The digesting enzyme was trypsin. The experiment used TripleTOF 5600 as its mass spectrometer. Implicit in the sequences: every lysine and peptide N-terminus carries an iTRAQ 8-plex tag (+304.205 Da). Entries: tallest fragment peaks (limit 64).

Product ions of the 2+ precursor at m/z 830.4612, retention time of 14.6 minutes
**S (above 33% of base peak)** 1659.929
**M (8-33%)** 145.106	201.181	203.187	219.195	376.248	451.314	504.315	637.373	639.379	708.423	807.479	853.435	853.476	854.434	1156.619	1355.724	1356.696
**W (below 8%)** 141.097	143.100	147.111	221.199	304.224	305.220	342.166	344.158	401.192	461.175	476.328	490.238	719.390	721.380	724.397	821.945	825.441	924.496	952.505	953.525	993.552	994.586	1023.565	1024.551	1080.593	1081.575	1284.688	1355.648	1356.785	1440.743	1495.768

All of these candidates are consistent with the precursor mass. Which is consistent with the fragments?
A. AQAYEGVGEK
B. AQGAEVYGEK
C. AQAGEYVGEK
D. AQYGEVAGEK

Answer: D
How many b and y ions does each candidate match? 9 for A, 8 for B, 9 for C and 14 for D.

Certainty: 99%
Marked peaks: b1 (376.248); y1 (451.314); a2 (476.328); b2 (504.315); y3 (637.373); a3 (639.379); y4 (708.423); b4 (724.397); y5 (807.479); precursor-17(2+) (821.945); a5 (825.441); b5 (853.435); b6 (952.505); y7 (993.552); b7 (1023.565); b7+i (1024.551); b8 (1080.593); y8 (1156.619); y9 (1284.688); precursor (1659.929)